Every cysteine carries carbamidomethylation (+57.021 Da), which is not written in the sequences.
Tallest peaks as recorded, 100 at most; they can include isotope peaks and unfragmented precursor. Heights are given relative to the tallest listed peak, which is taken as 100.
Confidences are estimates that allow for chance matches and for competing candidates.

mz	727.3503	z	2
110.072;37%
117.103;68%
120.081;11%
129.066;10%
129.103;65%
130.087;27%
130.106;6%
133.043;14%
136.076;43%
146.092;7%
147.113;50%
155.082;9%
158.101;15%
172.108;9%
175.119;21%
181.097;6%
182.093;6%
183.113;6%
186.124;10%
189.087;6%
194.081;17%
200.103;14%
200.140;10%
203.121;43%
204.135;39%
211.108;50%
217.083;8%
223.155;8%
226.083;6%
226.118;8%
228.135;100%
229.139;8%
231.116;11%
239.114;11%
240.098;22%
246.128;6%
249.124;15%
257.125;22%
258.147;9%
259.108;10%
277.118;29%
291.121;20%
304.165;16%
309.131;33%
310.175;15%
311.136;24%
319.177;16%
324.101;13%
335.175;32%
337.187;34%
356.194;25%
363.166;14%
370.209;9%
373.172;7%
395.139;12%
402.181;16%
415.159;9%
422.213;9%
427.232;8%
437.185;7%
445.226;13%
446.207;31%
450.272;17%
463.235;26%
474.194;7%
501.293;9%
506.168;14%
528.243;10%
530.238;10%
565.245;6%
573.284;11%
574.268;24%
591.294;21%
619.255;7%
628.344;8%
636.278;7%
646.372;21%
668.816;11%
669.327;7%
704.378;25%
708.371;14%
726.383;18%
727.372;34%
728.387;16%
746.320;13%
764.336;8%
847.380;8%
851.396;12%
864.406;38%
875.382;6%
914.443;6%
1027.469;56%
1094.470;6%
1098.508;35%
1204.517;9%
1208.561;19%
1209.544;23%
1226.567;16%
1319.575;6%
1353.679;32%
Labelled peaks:
b2: 228.135
y1-H2O: 129.103
y8: 1027.469
y1: 147.113
b2-NH3: 211.108
immonium Y: 136.076
y2: 204.135
y7: 864.406
y9: 1098.508
y3: 335.175
y4-NH3: 446.207
y1-NH3: 130.087
y4: 463.235
b3: 356.194
y6: 704.378
y5-NH3: 574.268
y10-NH3: 1209.544
y5: 591.294
y10: 1226.567
internal-CLQ: 402.181
internal-QAY: 363.166
immonium C(cam): 133.043
y4-H2O: 445.226
internal-AYC: 395.139
a2: 200.140
y2-H2O: 186.124
internal-CLQQ: 530.238
internal-LQQ: 370.209
b4: 427.232
y7-NH3: 847.380
b2 13C: 229.139
internal-YCL: 437.185
internal-YCLQ: 565.245
y1-H2O 13C: 130.106
Leading candidate: VQQAYCLQQMGK - confident, 99%
PTMs: only the fixed ones
Theoretical neutral mass: 1452.6854 Da
Precursor error: +0.5 ppm
Share of listed intensity explained: 47%
Bond coverage: 10 of 11
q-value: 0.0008
Neutral mass: 1452.686 Da
Order not fixed by the main ion series: V1-Q2

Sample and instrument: The study's record names Spodoptera frugiperda and Trichoplusia ni. Conditions of this sample: strain: Sf21; material: cells; extract: tryptic peptides, high pH reversed-phase prefractionated; method: MaxQuant Andromeda peak list, HCD FTMS. The sample was digested using trypsin. Peaks come from MaxQuant's processed lists, in which most multiply charged fragments are given as 1+.